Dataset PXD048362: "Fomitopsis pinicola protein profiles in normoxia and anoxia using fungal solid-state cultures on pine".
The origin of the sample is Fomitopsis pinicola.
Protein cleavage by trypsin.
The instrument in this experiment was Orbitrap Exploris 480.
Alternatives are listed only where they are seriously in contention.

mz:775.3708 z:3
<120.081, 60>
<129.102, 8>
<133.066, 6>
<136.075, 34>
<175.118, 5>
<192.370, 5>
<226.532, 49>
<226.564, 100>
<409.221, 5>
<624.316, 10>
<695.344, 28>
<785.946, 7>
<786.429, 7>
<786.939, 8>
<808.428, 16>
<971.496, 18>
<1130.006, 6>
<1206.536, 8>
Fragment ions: {"120.081": "immonium F", "136.075": "immonium Y", "175.118": "y1", "409.221": "y3", "695.344": "y6", "808.428": "y7", "971.496": "y8", "1206.536": "b11"}
ID: IGSFGPQEDQFFYLASQYAR (90%)
Mods: none
Elemental formula: C108H150N26O32
Theoretical neutral mass: 2323.0909 Da
Backbone bonds with an ion: 6 of 19
Protein: Uncharacterized protein (FOMPIDRAFT_97285, S8ECV4)
Protein positions: 1580-1599
Observed mass: 2323.091 Da
Order not shown by the fragments: I1-F11, A15-Q17, Y18-A19